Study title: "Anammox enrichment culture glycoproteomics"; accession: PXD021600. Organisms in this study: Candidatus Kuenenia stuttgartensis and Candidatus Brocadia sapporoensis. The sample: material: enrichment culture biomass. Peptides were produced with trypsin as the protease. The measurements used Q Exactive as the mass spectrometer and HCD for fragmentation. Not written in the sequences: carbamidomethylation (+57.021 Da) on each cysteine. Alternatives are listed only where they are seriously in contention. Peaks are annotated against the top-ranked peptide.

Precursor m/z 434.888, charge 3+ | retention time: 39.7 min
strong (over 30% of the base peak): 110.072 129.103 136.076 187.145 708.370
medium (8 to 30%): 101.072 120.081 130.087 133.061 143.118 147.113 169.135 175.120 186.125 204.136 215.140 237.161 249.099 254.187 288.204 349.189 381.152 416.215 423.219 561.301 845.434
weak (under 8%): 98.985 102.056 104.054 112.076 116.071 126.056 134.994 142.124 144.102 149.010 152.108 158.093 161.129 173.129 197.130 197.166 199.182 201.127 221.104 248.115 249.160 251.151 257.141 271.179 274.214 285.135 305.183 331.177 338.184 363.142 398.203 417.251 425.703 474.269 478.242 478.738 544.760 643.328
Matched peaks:
175.120: y1 +R
288.204: y2 +L
417.251: y3 +E
474.269: y4 +G
561.301: y5 +S
708.370: y6 +F
845.434: y7 +H
423.219: y7++
544.760: y9++ +DQ
215.140: b2 +TL
158.093: y1-NH3
271.179: y2-NH3
478.242: y8-H2O++
478.738: y8-NH3++
197.130: b2-H2O
187.145: a2
257.141: internal-HF-CO
285.135: internal-HF
381.152: internal-DQH
101.072: immonium Q
102.056: immonium E
110.072: immonium H
120.081: immonium F
Candidates, best first:
1. TLDQHFSGELR (near certain, 99%)
Molecular formula: C56H87N17O19
Monoisotopic mass: 1301.6364 Da
Share of listed intensity explained: 53%
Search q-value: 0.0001